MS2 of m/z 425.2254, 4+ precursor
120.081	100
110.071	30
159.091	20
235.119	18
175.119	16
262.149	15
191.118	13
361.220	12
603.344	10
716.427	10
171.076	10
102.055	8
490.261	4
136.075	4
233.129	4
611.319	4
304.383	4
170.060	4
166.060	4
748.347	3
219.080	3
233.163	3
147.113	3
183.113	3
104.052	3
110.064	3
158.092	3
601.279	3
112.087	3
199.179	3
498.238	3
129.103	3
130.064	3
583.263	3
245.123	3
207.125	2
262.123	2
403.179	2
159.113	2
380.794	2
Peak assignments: 120.081 [imm(F)]; 110.071 [imm(H)]; 235.119 [PH internal]; 175.119 [y1]; 262.149 [y2]; 361.220 [y3]; 603.344 [y5]; 716.427 [y6]; 102.055 [imm(E)]; 490.261 [y4]; 748.347 [b6]; 219.080 [a2]; 104.052 [imm(M)]; 158.092 [y1-17]; 601.279 [b5]; 112.087 [imm(R-17)]; 583.263 [b5-18]; 245.123 [y2-17]; 207.125 [PH-28 internal]; 403.179 [b3]
Sequences that fit:
1. DMRPTFPHLLEVSR, 0.99
PTMs: none
Molecular formula: C75H120N22O21S
Calculated monoisotopic mass: 1696.8719 Da
Share of listed intensity explained: 72%
Bonds covered: 9 of 13
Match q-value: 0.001

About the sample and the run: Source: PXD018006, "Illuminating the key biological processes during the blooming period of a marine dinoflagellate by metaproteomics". Biological source: Prorocentrum donghaiense. The sample: material: cells (field phytoplankton); setting: coastal sea, dinoflagellate bloom area; extract: tryptic peptides, high-pH reversed-phase fraction. The proteins underwent trypsin digestion. MS/MS on Q Exactive HF, fragmentation by HCD.